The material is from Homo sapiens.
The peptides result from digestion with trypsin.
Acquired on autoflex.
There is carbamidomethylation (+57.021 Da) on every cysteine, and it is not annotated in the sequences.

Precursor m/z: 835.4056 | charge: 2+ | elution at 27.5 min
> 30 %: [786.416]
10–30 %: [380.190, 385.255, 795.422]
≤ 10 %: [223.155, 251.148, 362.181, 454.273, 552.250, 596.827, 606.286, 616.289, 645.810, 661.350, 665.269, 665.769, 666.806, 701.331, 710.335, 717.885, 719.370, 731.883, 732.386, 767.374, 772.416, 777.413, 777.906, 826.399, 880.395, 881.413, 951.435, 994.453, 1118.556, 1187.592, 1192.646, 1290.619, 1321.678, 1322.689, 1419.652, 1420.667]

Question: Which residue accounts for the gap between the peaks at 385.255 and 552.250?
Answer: Observed 166.995, residue mass 166.998, matched to serine (S) with phosphorylation.

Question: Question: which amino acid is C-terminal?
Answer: That is arginine (R).

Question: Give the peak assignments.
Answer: y3 385.255; y4 552.250; y7 880.395; y8 951.435; y11 1290.619; y11^2 645.810; y12 1419.652; y12^2 710.335; b2 251.148; b3 380.190; b5 606.286; b6 719.370; b10 1118.556; y4-H3PO4 454.273; y11-H3PO4 1192.646; y11-H3PO4^2 596.827; y12-H3PO4 1321.678; y12-H3PO4^2 661.350; y12-H2O^2 701.331; y13-H3PO4^2 717.885; b3-H2O 362.181; a2 223.155; parent-H3PO4^2 786.416; parent-H2O^2 826.399; y12-H3PO4 M+1 1322.689; y12 M+1 1420.667

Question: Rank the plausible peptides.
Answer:
* HIEPELAGRDS[+79.9663]PIR 99%

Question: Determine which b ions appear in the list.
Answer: b2, b3, b5, b6 and b10.

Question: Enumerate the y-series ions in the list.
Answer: y3, y4, y7, y8, y11 and y12.